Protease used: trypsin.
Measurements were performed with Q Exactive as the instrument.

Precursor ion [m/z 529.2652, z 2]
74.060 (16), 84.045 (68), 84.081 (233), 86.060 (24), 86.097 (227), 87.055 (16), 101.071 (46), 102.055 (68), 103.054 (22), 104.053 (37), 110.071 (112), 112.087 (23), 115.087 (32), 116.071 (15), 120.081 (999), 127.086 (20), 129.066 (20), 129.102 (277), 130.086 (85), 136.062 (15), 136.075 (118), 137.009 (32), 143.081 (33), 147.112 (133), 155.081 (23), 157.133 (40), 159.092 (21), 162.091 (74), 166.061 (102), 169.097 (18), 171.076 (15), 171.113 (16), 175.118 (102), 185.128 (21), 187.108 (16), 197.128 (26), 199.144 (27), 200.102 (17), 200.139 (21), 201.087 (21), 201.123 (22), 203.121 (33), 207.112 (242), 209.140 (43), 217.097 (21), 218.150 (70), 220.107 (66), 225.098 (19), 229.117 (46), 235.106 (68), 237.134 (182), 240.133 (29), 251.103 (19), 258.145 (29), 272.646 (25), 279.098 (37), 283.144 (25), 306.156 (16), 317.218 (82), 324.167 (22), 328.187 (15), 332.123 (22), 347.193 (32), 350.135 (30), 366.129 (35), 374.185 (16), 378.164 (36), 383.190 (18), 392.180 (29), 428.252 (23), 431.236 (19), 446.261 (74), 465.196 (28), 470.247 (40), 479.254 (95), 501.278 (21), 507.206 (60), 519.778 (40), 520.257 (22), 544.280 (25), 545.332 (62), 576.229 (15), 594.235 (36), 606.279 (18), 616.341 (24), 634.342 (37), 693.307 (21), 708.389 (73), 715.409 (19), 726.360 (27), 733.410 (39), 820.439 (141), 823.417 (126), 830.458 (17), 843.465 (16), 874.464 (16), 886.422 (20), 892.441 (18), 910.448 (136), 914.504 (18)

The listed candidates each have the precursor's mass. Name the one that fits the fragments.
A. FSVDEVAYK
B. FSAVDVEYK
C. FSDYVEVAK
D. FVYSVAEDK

Which one? C, FSDYVEVAK. How many b and y ions does each candidate match? 4 for A, 4 for B, 10 for C and 2 for D.

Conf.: almost certain
Peaks accounted for: 147.112 y1 | 218.150 y2 | 317.218 y3 | 446.261 y4 | 545.332 y5 | 708.389 y6 | 823.417 y7 | 910.448 y8 | 235.106 b2 | 350.135 b3 | 129.102 y1-H2O | 130.086 y1-NH3 | 200.139 y2-H2O | 201.123 y2-NH3 | 428.252 y4-H2O | 892.441 y8-H2O | 217.097 b2-H2O | 332.123 b3-H2O | 207.112 a2 | 520.257 p-H2O^2+ | 171.113 internal-VA | 229.117 internal-VE | 251.103 internal-DY-CO | 279.098 internal-DY | 328.187 internal-VEV | 366.129 internal-SDY | 378.164 internal-DYV | 392.180 internal-YVE | 465.196 internal-SDYV | 507.206 internal-DYVE | 84.045 immonium E-H2O | 84.081 immonium K-NH3 | 102.055 immonium E | 120.081 immonium F | 136.075 immonium Y